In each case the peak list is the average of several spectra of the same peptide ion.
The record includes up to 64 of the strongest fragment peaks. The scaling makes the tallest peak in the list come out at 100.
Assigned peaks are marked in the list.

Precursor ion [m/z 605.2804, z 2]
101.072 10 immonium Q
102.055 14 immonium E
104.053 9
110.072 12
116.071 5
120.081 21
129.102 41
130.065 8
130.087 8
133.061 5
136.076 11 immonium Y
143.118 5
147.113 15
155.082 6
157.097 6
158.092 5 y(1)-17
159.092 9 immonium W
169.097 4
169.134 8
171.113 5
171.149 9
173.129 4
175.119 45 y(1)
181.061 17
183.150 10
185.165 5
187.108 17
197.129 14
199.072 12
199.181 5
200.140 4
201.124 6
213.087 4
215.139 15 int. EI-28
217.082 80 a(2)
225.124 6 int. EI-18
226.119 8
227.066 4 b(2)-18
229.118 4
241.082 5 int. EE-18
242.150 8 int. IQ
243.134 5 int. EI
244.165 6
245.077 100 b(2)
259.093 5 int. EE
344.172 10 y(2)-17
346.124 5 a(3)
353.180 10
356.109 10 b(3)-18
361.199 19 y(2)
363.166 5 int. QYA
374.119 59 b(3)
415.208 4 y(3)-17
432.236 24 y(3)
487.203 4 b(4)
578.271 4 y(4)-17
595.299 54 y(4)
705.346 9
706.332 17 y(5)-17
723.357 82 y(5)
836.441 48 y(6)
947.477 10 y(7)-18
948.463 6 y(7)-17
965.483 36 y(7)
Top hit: DEEIQYAWR - high, 99%
PTMs: none
Molecular formula: C54H76N14O18
Order not shown by the fragments: D1-E2

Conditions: Sample: Escherichia coli. Frag. method: HCD.